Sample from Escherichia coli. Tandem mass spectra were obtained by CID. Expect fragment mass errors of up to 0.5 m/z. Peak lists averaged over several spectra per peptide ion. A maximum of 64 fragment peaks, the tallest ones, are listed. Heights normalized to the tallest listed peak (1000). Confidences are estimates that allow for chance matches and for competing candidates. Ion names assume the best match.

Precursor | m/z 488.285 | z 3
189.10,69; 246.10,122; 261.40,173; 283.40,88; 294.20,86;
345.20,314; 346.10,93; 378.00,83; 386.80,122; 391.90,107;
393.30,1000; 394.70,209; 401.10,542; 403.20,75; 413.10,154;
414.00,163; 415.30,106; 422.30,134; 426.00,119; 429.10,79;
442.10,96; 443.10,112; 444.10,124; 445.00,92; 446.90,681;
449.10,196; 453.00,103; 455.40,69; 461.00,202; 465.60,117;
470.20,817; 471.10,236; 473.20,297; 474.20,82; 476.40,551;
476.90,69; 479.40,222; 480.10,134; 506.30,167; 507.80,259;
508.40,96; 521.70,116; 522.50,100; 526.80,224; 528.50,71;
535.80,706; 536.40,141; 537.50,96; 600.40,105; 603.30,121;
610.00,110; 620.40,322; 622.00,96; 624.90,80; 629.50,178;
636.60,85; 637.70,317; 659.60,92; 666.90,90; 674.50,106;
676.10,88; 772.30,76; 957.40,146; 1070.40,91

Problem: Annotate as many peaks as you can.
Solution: b2 = 189.10, y2 = 246.10, b7(2+) = 386.80, y3 = 393.30, y7(2+) = 403.20, b8(2+) = 422.30, b4 = 449.10, b9-18(2+) = 470.20, b9(2+) = 479.40, y4 = 506.30, y9(2+) = 507.80, b5-18 = 528.50, b10(2+) = 535.80, b11-18(2+) = 600.40, y5-17 = 603.30, y5 = 620.40, y11(2+) = 637.70, b7 = 772.30, b9 = 957.40

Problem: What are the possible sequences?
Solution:
  STFIPILANIFAR [99%]

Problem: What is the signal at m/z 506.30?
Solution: You are looking at y4 at m/z 506.30, which corresponds to the last 4 residues (IFAR), charge 1+.

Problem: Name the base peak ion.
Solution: The peak at m/z 393.30 is assigned to y3, which represents the last 3 residues (FAR), charge 1+.

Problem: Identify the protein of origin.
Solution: Undecaprenyl-phosphate 4-deoxy-4-formamido-L-arabinose transferase (arnC, P77757), residues 181 to 193.

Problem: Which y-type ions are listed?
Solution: y2, y3, y4, y5, y7, y9 and y11.